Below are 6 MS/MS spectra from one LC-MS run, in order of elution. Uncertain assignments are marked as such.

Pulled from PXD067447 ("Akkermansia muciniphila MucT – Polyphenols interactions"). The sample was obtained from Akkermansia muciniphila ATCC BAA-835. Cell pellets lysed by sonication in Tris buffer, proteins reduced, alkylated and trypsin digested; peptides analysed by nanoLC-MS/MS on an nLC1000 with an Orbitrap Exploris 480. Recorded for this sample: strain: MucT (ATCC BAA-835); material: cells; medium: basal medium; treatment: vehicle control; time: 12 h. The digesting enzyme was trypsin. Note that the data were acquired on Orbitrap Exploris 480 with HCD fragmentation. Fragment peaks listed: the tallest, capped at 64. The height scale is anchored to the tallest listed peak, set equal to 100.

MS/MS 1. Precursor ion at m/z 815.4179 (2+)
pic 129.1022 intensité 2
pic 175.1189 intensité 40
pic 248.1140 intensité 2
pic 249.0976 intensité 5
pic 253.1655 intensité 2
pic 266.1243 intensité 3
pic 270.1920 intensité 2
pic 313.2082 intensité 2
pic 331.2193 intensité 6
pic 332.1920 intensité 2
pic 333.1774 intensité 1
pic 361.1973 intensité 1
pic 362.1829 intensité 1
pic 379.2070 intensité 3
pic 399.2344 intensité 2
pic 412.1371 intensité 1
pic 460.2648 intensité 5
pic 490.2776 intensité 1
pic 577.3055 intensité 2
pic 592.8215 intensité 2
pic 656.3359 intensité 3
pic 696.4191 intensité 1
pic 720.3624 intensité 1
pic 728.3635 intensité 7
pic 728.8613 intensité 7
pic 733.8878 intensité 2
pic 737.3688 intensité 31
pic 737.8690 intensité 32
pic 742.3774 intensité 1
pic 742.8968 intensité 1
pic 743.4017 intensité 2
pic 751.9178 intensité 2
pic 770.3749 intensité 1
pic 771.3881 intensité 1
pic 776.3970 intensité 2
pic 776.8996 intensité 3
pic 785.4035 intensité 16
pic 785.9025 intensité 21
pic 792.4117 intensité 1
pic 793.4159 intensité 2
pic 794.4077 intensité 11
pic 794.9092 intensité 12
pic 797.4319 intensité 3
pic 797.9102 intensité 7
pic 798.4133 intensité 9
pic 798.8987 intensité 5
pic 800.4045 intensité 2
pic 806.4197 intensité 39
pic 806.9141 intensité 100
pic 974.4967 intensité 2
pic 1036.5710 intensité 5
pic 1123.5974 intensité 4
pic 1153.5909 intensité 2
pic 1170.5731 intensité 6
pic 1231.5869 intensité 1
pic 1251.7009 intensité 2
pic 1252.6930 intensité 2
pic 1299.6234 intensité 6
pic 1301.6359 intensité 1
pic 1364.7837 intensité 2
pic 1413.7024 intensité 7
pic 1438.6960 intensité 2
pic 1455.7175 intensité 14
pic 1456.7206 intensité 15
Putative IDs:
#1 IREQENSALEERR | 99%
Modified residues: none
Formula: C65H112N24O25
Calculated monoisotopic mass: 1628.8230 Da
Bond coverage: 7 of 12
Organism: Akkermansia muciniphila
Measured neutral mass: 1628.821 Da
Marked peaks: 175.1189 is y1; 253.1655 is b2-NH3; 270.1920 is b2; 313.2082 is y2-H2O; 331.2193 is y2; 399.2344 is b3; 460.2648 is y3; 656.3359 is b5; 728.3635 is b12^2; 728.8613 is b12^2+i; 770.3749 is b6; 806.4197 is precursor-H2O^2; 974.4967 is y8; 1170.5731 is b10; 1299.6234 is b11; 1438.6960 is b12-NH3; 1455.7175 is b12; 1456.7206 is b12+i
Probable second peptide in the scan: QHLKSPWGHVKGQK/2 at m/z 815.45, with 266.1243 is b2; 332.1920 is y3; 379.2070 is b3; 696.4191 is y6; 1036.5710 is y9; 1123.5974 is y10; 1251.7009 is y11; 1364.7837 is y12

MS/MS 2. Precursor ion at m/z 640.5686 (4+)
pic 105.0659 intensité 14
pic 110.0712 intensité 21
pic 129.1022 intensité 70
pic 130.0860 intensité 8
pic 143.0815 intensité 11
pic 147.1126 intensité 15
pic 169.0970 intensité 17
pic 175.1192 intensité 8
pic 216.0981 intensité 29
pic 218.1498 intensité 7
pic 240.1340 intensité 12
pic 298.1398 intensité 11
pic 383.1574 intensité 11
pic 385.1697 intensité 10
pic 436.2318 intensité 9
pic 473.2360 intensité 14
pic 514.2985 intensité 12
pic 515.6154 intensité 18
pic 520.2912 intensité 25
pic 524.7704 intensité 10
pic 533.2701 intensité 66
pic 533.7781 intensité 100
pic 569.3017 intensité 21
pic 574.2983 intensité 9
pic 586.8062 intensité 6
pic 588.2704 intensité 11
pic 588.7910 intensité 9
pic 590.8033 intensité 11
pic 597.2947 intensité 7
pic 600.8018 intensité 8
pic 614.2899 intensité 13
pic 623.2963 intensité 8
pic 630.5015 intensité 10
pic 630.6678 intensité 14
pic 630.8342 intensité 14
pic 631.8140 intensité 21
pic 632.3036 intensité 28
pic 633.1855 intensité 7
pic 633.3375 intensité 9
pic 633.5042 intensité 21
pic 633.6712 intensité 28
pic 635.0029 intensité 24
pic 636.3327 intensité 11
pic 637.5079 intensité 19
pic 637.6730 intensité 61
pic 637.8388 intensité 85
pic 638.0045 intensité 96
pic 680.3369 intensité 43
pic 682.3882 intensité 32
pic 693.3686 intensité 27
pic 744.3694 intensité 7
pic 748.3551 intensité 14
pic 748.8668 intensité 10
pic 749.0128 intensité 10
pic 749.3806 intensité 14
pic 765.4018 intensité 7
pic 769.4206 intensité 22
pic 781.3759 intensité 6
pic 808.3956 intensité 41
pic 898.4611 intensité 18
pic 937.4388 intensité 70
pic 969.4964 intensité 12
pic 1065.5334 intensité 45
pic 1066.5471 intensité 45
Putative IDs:
#1 AEKNKDTYIHPDNSRFPNDVAK | 90%
Modified residues: none
Formula: C111H171N33O37
Calculated monoisotopic mass: 2558.2514 Da
Bond coverage: 8 of 21
Organism: Akkermansia muciniphila
Measured neutral mass: 2558.245 Da
Marked peaks: 110.0712 is imm(H); 129.1022 is y1-H2O; 130.0860 is y1-NH3; 147.1126 is y1; 218.1498 is y2; 574.2983 is y10^2; 600.8018 is b10^2; 623.2963 is y11-NH3^2; 631.8140 is y11^2; 680.3369 is y12^2; 744.3694 is y19^3; 748.3551 is b19^3; 748.8668 is y13^2; 781.3759 is b20^3

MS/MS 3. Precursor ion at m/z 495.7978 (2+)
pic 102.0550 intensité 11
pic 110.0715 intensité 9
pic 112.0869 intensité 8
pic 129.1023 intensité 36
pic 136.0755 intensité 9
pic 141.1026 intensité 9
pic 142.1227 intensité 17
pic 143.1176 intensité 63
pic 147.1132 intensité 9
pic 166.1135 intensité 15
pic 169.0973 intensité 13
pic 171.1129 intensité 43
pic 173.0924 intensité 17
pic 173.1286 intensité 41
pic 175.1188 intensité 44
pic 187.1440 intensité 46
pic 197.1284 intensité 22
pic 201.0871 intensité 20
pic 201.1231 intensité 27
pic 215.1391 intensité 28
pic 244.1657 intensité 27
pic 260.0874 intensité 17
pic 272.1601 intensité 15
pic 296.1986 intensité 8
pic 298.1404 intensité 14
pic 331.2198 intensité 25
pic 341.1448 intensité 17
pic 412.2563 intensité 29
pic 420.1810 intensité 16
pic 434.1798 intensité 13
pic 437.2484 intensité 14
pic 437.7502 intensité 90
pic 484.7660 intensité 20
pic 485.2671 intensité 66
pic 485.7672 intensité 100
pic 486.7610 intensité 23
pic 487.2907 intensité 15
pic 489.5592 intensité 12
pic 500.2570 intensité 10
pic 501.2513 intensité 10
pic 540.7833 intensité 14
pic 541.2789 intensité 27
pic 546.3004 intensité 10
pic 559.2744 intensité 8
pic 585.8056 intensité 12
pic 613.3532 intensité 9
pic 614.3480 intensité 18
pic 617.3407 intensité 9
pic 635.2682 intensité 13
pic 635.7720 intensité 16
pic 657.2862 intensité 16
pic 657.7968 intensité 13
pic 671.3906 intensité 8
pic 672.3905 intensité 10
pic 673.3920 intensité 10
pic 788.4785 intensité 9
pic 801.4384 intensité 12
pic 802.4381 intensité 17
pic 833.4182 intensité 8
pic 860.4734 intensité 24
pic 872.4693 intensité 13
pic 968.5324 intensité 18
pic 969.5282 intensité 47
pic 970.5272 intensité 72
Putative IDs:
#1 IGTRFQIR | 80%
Measured neutral mass: 989.581 Da
Marked peaks: 112.0869 is imm(R-NH3); 143.1176 is a2; 171.1129 is b2; 175.1188 is y1; 244.1657 is a3; 272.1601 is b3; 487.2907 is precursor-NH3^2; 546.3004 is y4-NH3; 860.4734 is y7-NH3

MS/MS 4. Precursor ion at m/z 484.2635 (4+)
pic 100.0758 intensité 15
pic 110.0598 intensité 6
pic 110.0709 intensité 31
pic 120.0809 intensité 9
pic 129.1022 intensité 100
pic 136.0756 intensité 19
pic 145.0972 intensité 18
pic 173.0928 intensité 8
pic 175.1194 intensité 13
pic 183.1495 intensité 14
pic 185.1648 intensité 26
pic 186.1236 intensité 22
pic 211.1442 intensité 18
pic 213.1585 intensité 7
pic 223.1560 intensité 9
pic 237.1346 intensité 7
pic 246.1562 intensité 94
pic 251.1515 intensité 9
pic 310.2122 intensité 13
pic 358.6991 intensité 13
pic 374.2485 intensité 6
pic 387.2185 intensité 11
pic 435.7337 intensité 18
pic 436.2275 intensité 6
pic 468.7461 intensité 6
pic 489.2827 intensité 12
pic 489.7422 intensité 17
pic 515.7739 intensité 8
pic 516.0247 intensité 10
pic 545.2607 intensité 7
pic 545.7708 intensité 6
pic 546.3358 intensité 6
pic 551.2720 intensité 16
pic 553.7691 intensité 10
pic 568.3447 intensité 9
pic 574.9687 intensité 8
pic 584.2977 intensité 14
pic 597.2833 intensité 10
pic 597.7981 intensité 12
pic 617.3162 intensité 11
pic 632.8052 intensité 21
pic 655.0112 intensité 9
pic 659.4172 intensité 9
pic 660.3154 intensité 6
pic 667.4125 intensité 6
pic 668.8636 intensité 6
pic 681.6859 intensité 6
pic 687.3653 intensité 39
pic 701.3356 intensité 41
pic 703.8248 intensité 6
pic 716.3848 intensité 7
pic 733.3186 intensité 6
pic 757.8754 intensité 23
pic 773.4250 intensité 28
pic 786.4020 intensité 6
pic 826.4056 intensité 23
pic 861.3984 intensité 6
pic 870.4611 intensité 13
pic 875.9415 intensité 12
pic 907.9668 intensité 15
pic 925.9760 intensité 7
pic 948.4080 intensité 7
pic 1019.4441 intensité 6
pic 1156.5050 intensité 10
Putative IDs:
#1 VIGSNQKLTGYGGGLDAKR | 90%
Modified residues: none
Formula: C83H140N26O27
Calculated monoisotopic mass: 1933.0381 Da
Bond coverage: 7 of 18
Organism: Akkermansia muciniphila
Measured neutral mass: 1933.025 Da
Marked peaks: 136.0756 is imm(Y); 175.1194 is y1; 185.1648 is a2; 213.1585 is b2; 358.6991 is y7^2; 374.2485 is y3; 387.2185 is y8^2; 468.7461 is y9^2; 489.2827 is y4; 773.4250 is y8

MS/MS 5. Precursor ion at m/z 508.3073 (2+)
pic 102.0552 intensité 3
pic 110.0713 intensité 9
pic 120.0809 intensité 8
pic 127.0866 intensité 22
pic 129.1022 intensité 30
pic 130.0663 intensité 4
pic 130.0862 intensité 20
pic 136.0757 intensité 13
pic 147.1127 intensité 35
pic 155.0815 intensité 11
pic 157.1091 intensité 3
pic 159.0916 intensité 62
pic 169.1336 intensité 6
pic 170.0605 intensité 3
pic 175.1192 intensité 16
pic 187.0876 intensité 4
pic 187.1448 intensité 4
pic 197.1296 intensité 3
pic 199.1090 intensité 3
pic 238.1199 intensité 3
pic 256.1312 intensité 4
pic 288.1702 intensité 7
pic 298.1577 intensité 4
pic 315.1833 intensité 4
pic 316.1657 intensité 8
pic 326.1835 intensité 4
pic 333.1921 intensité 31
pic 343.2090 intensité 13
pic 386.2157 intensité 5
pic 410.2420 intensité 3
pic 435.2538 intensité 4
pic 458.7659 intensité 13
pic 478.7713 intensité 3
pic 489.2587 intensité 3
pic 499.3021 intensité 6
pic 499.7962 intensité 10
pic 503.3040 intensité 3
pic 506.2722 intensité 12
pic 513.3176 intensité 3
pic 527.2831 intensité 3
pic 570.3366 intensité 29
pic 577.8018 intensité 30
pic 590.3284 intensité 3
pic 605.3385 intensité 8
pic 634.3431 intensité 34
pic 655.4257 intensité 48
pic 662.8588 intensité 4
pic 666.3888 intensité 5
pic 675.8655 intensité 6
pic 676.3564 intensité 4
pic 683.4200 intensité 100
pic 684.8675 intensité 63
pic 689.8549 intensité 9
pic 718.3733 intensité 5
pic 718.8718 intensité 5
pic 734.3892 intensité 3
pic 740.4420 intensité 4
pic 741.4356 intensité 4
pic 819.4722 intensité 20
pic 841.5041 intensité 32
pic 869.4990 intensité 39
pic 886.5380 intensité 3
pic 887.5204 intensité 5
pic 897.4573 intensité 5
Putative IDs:
#1 RAVVSGLWK | 99%
Modified residues: none
Formula: C47H78N14O11
Calculated monoisotopic mass: 1014.5974 Da
Bond coverage: 5 of 8
Organism: Akkermansia muciniphila
Measured neutral mass: 1014.600 Da
Marked peaks: 129.1022 is y1-H2O; 130.0862 is y1-NH3; 147.1127 is y1; 159.0916 is imm(W); 315.1833 is y2-H2O; 316.1657 is y2-NH3; 333.1921 is y2; 435.2538 is b8^2; 499.3021 is precursor-H2O^2; 499.7962 is precursor-NH3^2; 513.3176 is b5; 570.3366 is b6; 590.3284 is y5; 655.4257 is a7; 666.3888 is b7-NH3; 683.4200 is b7; 841.5041 is a8; 869.4990 is b8

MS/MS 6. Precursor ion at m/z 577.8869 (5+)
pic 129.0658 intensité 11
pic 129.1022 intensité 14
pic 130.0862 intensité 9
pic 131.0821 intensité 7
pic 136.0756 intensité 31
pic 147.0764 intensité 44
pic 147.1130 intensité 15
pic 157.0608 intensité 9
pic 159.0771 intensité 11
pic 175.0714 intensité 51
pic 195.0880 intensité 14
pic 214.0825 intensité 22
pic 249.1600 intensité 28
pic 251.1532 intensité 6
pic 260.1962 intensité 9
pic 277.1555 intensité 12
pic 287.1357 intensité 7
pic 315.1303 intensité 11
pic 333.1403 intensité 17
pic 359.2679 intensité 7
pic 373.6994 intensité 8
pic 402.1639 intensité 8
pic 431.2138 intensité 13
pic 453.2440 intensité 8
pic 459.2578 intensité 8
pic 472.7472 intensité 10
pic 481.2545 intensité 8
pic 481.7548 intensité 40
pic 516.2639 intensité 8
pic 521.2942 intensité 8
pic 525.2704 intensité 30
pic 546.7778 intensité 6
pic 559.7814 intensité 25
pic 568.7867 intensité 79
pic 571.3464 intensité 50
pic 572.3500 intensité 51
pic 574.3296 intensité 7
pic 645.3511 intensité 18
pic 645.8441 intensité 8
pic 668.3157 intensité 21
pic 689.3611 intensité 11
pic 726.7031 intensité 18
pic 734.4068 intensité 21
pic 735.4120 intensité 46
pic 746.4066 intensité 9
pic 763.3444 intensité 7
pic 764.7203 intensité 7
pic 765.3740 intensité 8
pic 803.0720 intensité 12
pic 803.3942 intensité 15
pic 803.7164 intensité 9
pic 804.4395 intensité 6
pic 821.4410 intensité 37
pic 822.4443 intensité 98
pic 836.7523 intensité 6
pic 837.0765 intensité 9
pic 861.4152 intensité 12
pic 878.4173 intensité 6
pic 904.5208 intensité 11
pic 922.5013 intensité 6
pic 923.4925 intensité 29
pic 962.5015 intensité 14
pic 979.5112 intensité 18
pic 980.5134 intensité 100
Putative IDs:
#1 LYTTDNPNVLRMEYKDDATAGNGAKK | 90%
Modified residues: none
Formula: C123H197N35O43S
Calculated monoisotopic mass: 2884.4025 Da
Bond coverage: 8 of 25
Organism: Akkermansia muciniphila
Measured neutral mass: 2884.398 Da
Marked peaks: 129.1022 is y1-H2O; 130.0862 is y1-NH3; 136.0756 is imm(Y); 147.1130 is y1; 249.1600 is a2; 277.1555 is b2; 574.3296 is y6; 726.7031 is y20^3; 746.4066 is y8; 764.7203 is y21^3; 765.3740 is b13-H2O^2; 803.0720 is y22^3; 836.7523 is y23^3
Probable second peptide in the scan: SSGTSYPDVLK/2 at m/z 577.29, with 175.0714 is b2; 260.1962 is y2; 333.1403 is b4; 359.2679 is y3; 571.3464 is y5; 734.4068 is y6; 821.4410 is y7; 979.5112 is y9